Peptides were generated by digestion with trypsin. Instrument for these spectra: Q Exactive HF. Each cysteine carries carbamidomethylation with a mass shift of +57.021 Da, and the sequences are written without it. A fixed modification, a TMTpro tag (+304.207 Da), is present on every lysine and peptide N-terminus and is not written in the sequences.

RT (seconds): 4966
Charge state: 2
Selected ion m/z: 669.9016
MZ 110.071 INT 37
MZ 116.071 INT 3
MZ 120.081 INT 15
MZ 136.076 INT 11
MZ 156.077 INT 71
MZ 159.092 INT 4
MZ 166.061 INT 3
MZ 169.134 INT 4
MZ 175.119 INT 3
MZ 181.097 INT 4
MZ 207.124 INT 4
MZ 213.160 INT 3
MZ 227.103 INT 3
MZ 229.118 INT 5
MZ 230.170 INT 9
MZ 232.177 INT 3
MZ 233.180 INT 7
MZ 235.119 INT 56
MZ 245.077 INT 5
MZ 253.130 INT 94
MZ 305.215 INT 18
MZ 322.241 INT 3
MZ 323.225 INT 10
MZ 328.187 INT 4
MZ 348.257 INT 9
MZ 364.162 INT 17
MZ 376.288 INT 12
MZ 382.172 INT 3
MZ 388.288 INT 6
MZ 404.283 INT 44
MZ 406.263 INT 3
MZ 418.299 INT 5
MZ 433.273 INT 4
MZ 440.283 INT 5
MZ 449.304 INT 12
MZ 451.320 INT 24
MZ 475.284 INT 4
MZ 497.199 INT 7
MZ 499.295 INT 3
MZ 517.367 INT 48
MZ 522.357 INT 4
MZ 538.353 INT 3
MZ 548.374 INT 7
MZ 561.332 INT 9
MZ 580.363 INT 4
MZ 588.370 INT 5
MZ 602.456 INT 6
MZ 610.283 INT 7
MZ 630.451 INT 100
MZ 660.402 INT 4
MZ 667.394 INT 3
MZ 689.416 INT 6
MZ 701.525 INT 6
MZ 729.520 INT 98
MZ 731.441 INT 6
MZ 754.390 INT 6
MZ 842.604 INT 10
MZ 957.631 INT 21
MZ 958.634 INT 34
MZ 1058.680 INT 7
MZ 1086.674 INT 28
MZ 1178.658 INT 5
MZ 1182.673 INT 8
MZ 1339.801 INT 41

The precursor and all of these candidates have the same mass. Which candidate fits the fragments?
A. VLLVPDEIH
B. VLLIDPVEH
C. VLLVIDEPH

VLLVIDEPH, option C.

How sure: confident, 99%
Fragment ions: 630.45 = b3 | 729.52 = b4 | 253.13 = y2 | 156.08 = y1 | 235.12 = y2-H2O | 517.37 = b2 | 404.28 = b1 | 110.07 = immonium H | 1086.67 = b7 | 957.63 = b6 | 305.22 = tag ion | 364.16 = y3-H2O | 376.29 = a1 | 842.60 = b5 | 497.20 = y4 | 1058.68 = a7 | 610.28 = y5 | 701.53 = a4 | 602.46 = a3 | 229.12 = int. ID | 245.08 = int. DE | 328.19 = int. VID | 382.17 = y3 | 227.10 = int. EP | 213.16 = int. LV